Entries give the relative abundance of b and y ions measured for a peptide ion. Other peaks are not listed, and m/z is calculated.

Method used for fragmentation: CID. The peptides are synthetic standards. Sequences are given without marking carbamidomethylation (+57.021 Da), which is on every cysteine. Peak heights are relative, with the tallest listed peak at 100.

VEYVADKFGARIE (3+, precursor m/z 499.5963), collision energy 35
  229.118: 8 "b2"
  346.690: 2 "y6^2+"
  392.182: 2 "b3"
  410.737: 2 "y7^2+"
  468.251: 2 "y8^2+"
  503.769: 2 "y9^2+"
  545.304: 4 "y5"
  553.304: 13 "y10^2+"
  634.835: 100 "y11^2+"
  692.373: 2 "y6"
  699.357: 10 "y12^2+"

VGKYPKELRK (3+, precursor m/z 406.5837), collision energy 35
  157.097: 2 "b2"
  273.174: 4 "y4^2+"
  303.214: 9 "y2"
  337.221: 6 "y5^2+"
  385.748: 9 "y6^2+"
  416.298: 6 "y3"
  448.255: 4 "b4"
  458.269: 4 "b8^2+"
  467.279: 17 "y7^2+"
  531.327: 23 "y8^2+"
  536.319: 6 "b9^2+"
  545.341: 66 "y4"
  559.838: 100 "y9^2+"
  673.436: 2 "y5"
  770.488: 4 "y6"

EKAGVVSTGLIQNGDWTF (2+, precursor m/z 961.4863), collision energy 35
  329.182: 3 "b3"
  415.224: 7 "b9^2+"
  453.213: 13 "y3"
  471.766: 7 "b10^2+"
  485.272: 7 "b5"
  528.308: 3 "b11^2+"
  568.240: 7 "y4"
  584.340: 28 "b6"
  592.338: 3 "b12^2+"
  625.262: 8 "y5"
  649.359: 5 "b13^2+"
  671.372: 11 "b7"
  677.870: 3 "b14^2+"
  735.383: 15 "b15^2+"
  739.305: 30 "y6"
  772.420: 23 "b8"
  828.423: 34 "b16^2+"
  829.441: 26 "b9"
  867.363: 100 "y7"
  878.947: 82 "b17^2+"
  896.965: 8 "y17^2+"
  942.525: 33 "b10"
  980.447: 26 "y8"
  1055.609: 79 "b11"
  1093.531: 7 "y9"
  1150.553: 28 "y10"
  1183.668: 34 "b12"
  1251.600: 28 "y11"
  1297.711: 20 "b13"
  1338.632: 71 "y12"
  1354.733: 8 "b14"
  1437.701: 26 "y13"
  1469.759: 30 "b15"
  1536.769: 2 "y14"
  1593.791: 7 "y15"
  1655.839: 5 "b16"
  1664.828: 10 "y16"

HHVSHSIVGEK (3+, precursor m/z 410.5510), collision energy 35
  138.066: 3 "b2^2+"
  147.113: 12 "y1"
  187.600: 1 "b3^2+"
  216.626: 1 "y4^2+"
  231.116: 5 "b4^2+"
  275.125: 29 "b2"
  276.155: 12 "y2"
  299.646: 31 "b5^2+"
  316.684: 3 "y6^2+"
  333.177: 16 "y3"
  343.162: 38 "b6^2+"
  374.194: 6 "b3"
  385.214: 38 "y7^2+"
  399.704: 19 "b7^2+"
  428.730: 7 "y8^2+"
  432.245: 34 "y4"
  449.238: 21 "b8^2+"
  461.226: 10 "b4"
  478.264: 40 "y9^2+"
  542.270: 54 "b10^2+"
  545.329: 28 "y5"
  546.793: 100 "y10^2+"
  598.284: 4 "b5"
  632.361: 58 "y6"
  685.316: 1 "b6"
  769.420: 3 "y7"
  798.401: 3 "b7"
  856.452: 6 "y8"

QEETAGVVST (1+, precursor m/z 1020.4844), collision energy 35
  387.151: 4 "b3"
  462.256: 1 "y5"
  533.293: 4 "y6"
  559.236: 10 "b5"
  616.257: 2 "b6"
  634.341: 5 "y7"
  715.326: 58 "b7"
  763.383: 5 "y8"
  814.394: 100 "b8"
  901.426: 44 "b9"

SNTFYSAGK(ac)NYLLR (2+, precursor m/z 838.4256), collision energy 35
  288.203: 13 "y2"
  303.130: 4 "b3"
  401.287: 14 "y3"
  450.198: 5 "b4"
  564.350: 15 "y4"
  613.262: 12 "b5"
  613.830: 8 "y10^2+"
  678.393: 47 "y5"
  687.364: 7 "y11^2+"
  700.294: 5 "b6"
  737.888: 16 "y12^2+"
  771.331: 11 "b7"
  828.352: 3 "b8"
  848.499: 16 "y6"
  905.520: 94 "y7"
  976.557: 44 "y8"
  998.458: 15 "b9"
  1063.589: 100 "y9"
  1112.501: 5 "b10"
  1226.653: 60 "y10"
  1275.564: 12 "b11"
  1373.721: 11 "y11"
  1388.648: 11 "b12"
  1474.769: 1 "y12"
  1501.732: 16 "b13"

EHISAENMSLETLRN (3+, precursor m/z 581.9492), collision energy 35
  289.162: 7 "y2"
  373.214: 2 "y6^2+"
  402.246: 8 "y3"
  416.730: 3 "y7^2+"
  456.698: 5 "b8^2+"
  482.250: 3 "y8^2+"
  500.214: 6 "b9^2+"
  503.294: 13 "y4"
  538.262: 12 "b5"
  539.271: 6 "y9^2+"
  556.756: 11 "b10^2+"
  621.277: 12 "b11^2+"
  632.336: 20 "y5"
  671.801: 6 "b12^2+"
  728.343: 6 "b13^2+"
  745.420: 7 "y6"
  781.348: 4 "b7"
  806.393: 100 "b14^2+"
  807.899: 10 "y14^2+"
  832.452: 6 "y7"
  912.388: 2 "b8"
  963.493: 2 "y8"
  999.420: 3 "b9"
  1112.504: 1 "b10"